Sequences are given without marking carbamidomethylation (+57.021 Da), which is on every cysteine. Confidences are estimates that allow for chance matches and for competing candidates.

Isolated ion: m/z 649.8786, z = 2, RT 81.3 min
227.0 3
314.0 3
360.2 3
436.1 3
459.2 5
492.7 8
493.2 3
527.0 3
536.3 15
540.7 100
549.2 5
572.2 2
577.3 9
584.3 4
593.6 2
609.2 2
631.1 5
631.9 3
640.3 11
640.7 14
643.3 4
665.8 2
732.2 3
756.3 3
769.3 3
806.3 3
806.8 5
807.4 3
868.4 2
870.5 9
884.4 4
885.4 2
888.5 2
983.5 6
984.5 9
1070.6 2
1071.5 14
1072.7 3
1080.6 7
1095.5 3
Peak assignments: y4 at 360.2, y5 at 459.2, y6 at 572.2, y7 at 643.3, y8 at 756.3, y9 at 870.5, y10 at 983.5, y10²⁺ at 492.7, y11 at 1080.6, y11²⁺ at 540.7, y12²⁺ at 584.3, b11 at 1095.5, precursor-H2O²⁺ at 640.7
Best match: MSPINLAIVGVGK
Match confidence: almost certain
Other contenders: -
Elemental formula: C58H103N15O16S | Calculated monoisotopic mass: 1297.7428 Da | Error: -0.1 ppm | Intensity explained: 57% | Bonds covered: 10 of 12 | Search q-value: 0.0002 | Precursor neutral mass: 1297.743 Da | Order taken from the database: G10-V11, G12-K13

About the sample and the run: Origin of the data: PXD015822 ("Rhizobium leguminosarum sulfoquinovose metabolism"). Organism(s): Rhizobium cf. leguminosarum. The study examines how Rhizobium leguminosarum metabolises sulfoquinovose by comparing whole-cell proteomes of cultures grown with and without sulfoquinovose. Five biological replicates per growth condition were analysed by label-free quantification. Digestion of the proteins employed trypsin. MS/MS on LTQ Orbitrap Elite, fragmentation by CID. Fragment tolerance: 0.5 m/z.